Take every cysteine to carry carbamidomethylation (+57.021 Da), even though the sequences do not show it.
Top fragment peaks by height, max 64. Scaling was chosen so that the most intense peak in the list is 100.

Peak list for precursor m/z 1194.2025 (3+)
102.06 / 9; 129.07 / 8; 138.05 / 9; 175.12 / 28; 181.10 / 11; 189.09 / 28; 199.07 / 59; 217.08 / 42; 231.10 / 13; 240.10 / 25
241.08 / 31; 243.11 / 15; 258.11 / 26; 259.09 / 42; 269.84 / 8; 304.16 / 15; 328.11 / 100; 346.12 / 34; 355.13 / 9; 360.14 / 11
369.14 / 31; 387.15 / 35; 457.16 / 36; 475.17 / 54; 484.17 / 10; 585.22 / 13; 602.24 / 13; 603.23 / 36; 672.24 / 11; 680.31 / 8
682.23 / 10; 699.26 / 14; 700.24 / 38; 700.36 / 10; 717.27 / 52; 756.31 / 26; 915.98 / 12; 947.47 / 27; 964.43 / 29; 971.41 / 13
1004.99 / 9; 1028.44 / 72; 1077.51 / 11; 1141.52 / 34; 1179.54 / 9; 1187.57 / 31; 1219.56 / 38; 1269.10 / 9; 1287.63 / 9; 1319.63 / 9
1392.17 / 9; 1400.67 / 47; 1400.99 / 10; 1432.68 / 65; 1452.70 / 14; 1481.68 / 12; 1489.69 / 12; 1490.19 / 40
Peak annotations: 175.12: y1 +R, 304.16: y2 +E, 971.41: y7, 1028.44: y8 +G, 1141.52: y9 +L, 1452.70: y12 +PTI, 947.47: y16++, 1004.99: y17++ +D, 1219.56: y20++ +NWE, 1269.10: y21++ +V, 1319.63: y22++ +T, 1432.68: y24++ +PE, 1489.69: y25++ +N, 217.08: b2 +DT, 346.12: b3 +E, 475.17: b4 +E, 603.23: b5 +Q, 717.27: b6 +N, 964.43: y8-CH4SO, 1077.51: y9-CH4SO, 1187.57: y20-CH4SO++, 1287.63: y22-CH4SO++, 1400.67: y24-CH4SO++, 199.07: b2-H2O, 328.11: b3-H2O, 457.16: b4-H2O, 585.22: b5-H2O, 699.26: b6-H2O, 700.24: b6-NH3, 189.09: a2, 231.10: int TE, 240.10: int EQ-H2O, 241.08: int EE-H2O, 243.11: int QN, 258.11: int EQ, 259.09: int EE, 360.14: int TEE, 369.14: int EEQ-H2O, 387.15: int EEQ, 102.06: imm E, 1490.19: y25++ 13C
Call: DTEEQNPETVNWEDRPSTPTILGYEVM[Oxidation]EER
Est. probability: 0.99
Monoisotopic mass: 3579.5948 Da | Intensity explained: 87% | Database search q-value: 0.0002 | Source protein: Sorting nexin-16 (SNX16, P57768) | Protein positions: 92-121 | Neutral mass: 3579.586 Da | Order not fixed by the main ion series: D1-T2, P7-E8, N11-E13, R15-T18, P19-I21, Y24-E28

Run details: The sample: material: SDS-PAGE gel band of immunoprecipitate; treatment: immunoprecipitation with monoclonal antibody; extract: antibody pull-down, in-gel digest. Digestion: trypsin. The fragments were produced by HCD.